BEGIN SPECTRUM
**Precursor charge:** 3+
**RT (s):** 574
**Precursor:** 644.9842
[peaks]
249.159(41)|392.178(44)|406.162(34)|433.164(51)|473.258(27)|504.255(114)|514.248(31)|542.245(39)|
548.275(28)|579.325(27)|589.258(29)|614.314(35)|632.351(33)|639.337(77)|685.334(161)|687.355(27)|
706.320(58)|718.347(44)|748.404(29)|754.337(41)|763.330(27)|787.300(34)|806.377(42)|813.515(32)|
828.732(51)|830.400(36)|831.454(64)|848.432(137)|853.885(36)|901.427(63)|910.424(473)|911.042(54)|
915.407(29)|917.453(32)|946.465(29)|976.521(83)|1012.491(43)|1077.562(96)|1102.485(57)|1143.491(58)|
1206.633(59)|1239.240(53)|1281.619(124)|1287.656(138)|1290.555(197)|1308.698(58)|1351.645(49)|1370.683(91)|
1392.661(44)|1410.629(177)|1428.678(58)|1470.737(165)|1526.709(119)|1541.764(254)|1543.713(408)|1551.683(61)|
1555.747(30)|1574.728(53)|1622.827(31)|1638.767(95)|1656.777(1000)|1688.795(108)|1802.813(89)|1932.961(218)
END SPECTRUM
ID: LYDATYETKESKKEDL, 99%
Elemental formula: C85H133N19O32; Error: -2.9 ppm; Neutral mass: 1931.931 Da
Matched peaks: 249.159 -> a2; 392.178 -> b3; 504.255 -> y4; 632.351 -> y5; 685.334 -> y11^2+; 706.320 -> b12-H2O^2+; 848.432 -> y7; 901.427 -> b15^2+; 910.424 -> y15^2+; 976.521 -> y8; 1077.562 -> y9; 1206.633 -> y10; 1351.645 -> y11-H2O; 1470.737 -> y12; 1541.764 -> y13; 1638.767 -> y14-H2O; 1656.777 -> y14; 1802.813 -> y15-NH3

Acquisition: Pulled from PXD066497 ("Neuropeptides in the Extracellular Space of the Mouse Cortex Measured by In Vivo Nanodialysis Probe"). The biological source of the sample is Mus musculus. Proteolytic digestion was not part of the sample preparation. For these measurements the instrument was timsTOF Pro.